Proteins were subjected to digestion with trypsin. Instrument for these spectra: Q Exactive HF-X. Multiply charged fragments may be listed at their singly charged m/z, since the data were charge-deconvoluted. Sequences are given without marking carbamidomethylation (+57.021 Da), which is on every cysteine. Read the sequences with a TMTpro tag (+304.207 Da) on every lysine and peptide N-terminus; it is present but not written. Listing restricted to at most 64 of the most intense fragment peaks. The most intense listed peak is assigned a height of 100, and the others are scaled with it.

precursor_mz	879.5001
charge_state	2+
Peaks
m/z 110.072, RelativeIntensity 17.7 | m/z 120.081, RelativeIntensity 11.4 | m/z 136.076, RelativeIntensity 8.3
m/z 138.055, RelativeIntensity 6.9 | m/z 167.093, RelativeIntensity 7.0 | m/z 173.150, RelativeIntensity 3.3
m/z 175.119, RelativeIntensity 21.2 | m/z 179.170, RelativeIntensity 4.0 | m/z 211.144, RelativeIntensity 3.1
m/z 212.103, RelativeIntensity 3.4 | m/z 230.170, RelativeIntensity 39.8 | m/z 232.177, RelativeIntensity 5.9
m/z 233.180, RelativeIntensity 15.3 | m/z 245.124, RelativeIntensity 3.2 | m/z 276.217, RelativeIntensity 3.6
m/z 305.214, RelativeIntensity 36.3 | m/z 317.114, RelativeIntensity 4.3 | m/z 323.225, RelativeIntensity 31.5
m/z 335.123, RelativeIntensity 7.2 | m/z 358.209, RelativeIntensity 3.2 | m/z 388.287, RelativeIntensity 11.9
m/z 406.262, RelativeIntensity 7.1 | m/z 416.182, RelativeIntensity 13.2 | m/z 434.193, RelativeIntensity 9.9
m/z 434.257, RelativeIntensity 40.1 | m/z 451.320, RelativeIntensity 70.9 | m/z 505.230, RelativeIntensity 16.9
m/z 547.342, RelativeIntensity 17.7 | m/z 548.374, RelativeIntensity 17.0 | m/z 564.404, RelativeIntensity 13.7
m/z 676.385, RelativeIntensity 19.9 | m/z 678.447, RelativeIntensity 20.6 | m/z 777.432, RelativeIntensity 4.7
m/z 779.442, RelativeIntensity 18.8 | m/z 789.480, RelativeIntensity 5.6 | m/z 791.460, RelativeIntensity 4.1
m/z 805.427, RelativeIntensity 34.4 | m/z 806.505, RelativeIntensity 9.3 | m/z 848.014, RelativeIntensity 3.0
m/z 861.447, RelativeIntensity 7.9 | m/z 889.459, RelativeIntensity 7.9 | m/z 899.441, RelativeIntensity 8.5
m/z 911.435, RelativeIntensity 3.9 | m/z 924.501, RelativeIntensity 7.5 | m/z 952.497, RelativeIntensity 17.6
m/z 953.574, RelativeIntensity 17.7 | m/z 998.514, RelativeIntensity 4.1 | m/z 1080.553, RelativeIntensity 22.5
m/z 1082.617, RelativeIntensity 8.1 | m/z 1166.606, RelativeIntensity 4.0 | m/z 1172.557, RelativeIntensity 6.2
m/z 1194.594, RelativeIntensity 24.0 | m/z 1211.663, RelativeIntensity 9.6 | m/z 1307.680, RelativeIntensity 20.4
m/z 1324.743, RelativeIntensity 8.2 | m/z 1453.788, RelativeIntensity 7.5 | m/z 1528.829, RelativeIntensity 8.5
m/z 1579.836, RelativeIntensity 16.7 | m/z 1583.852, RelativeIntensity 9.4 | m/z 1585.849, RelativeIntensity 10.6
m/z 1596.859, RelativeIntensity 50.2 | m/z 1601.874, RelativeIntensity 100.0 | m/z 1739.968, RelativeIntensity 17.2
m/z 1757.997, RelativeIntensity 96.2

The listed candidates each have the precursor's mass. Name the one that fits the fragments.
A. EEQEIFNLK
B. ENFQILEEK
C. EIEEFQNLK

C; EIEEFQNLK. The b and y ions that match come to 8 for A, 4 for B and 16 for C.

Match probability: 99%
Peaks accounted for:
* 451.320 = y1 +K
* 564.404 = y2 +L
* 678.447 = y3 +N
* 806.505 = y4 +Q
* 953.574 = y5 +F
* 1082.617 = y6 +E
* 1211.663 = y7 +E
* 1324.743 = y8 +I
* 434.257 = b1 +E
* 547.342 = b2 +I
* 676.385 = b3 +E
* 805.427 = b4 +E
* 952.497 = b5 +F
* 1080.553 = b6 +Q
* 1194.594 = b7 +N
* 1307.680 = b8 +L
* 789.480 = y4-NH3
* 406.262 = a1
* 777.432 = a4
* 924.501 = a5
* 1166.606 = a7
* 1757.997 = p
* 120.081 = imm(F)
* 305.214 = whole tag